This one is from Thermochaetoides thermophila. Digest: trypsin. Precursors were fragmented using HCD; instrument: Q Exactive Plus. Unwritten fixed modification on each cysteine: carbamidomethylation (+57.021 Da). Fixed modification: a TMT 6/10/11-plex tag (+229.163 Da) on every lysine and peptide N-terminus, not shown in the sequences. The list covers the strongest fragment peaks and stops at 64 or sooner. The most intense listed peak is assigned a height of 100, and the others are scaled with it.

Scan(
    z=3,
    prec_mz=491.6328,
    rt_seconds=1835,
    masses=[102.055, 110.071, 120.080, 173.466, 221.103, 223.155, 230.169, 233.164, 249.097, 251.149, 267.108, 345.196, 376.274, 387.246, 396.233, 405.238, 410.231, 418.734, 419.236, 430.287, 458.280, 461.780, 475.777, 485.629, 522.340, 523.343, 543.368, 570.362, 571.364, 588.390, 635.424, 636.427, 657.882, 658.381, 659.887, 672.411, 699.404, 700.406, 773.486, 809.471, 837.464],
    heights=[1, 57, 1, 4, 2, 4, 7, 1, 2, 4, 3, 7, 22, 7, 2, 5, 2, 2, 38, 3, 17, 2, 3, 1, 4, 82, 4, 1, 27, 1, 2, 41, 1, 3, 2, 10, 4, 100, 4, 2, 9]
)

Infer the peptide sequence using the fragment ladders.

The precursor ion (m/z 491.6328, charge 3+) has a neutral mass of 1471.877 Da.

y series, read from the C-terminus, starting from water plus a proton (19.018):
y1 376.274: +357.256 = K(+229.16)
y2 523.343: +147.069 = F
y3 636.427: +113.084 = L/I
y4 773.486: +137.059 = H
Final y -> MH+: 699.40 = a gap, not read here

b series, read from the N-terminus, starting from a proton (1.007):
b1 345.196: +344.189 = D with the terminal +229.16
b2 458.280: +113.084 = L/I
b3 571.364: +113.084 = L/I
b4 700.406: +129.042 = E
b5 837.464: +137.058 = H
Subtracting water and the last b ion from MH+: 617.41 = a gap, not read here

Sequence matched: DLLEHLFK (theoretical mass 1471.880 Da). The ladders do not distinguish L from I.

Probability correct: 99%
Marked peaks: y1 = 376.274, y2 = 523.343, y3 = 636.427, y4 = 773.486, y4^2 = 387.246, b1 = 345.196, b2 = 458.280, b3 = 571.364, b4 = 700.406, b5 = 837.464, b5^2 = 419.236, b6^2 = 475.777, b5-18^2 = 410.231, a2 = 430.287, a3 = 543.368, a4 = 672.411, a5 = 809.471, p-18^3 = 485.629, internal HL-28 = 223.155, internal EH-18 = 249.097, internal HL = 251.149, internal EH = 267.108, imm. E = 102.055, imm. H = 110.071, imm. F = 120.080, whole tag = 230.169